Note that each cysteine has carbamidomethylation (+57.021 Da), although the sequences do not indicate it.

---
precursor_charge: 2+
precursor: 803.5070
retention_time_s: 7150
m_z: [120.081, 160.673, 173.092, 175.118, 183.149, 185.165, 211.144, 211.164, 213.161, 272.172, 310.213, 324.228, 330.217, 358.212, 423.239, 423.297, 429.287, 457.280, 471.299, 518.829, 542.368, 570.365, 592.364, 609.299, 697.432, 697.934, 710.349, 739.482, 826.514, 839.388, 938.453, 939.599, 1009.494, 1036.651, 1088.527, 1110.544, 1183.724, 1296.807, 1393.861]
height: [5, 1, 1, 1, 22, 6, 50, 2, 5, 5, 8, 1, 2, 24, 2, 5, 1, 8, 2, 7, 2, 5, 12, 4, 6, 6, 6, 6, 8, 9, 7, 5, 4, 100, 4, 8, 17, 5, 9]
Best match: VLPLFPLSGAILLPR
ID confidence: 0.99
Modified residues: none
Chemical formula: C79H132N18O17
Precursor error: -1.5 ppm
Intensity explained: 85%
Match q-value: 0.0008
Protein: Peptidase S16 (F7D13_02610, A0ABX6EDT2)
Neutral mass: 1604.999 Da
Fragment annotation: 120.081 [imm F]; 175.118 [y1]; 183.149 [internal LP-CO]; 185.165 [a2]; 211.144 [internal LP]; 213.161 [b2]; 272.172 [y2]; 310.213 [b3]; 324.228 [internal LPL]; 358.212 [internal PLF]; 423.297 [b4]; 471.299 [internal LPLF]; 518.829 [y10(2+)]; 542.368 [a5]; 570.365 [b5]; 592.364 [y11(2+)]; 697.432 [y13(2+)]; 697.934 [y13(2+) M+1]; 739.482 [y7]; 826.514 [y8]; 939.599 [y9]; 1036.651 [y10]; 1183.724 [y11]; 1296.807 [y12]; 1393.861 [y13]
Apparently also in the isolation window: IDGSLFSPAEALVTAVETGETFR/3 at m/z 804.08, with 423.239 [y3]; 609.299 [y5]; 710.349 [y6]; 839.388 [y7]; 938.453 [y8]; 1009.494 [y9]; 1088.527 [b11]; 1110.544 [y10]

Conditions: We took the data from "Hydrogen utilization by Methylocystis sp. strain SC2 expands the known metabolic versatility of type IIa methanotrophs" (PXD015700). Sampled organism(s): Methylocystis hydrogenophila. Conditions of this sample: strain: SC2; material: cells. Proteins were cut into peptides with trypsin. Instrument | Q Exactive.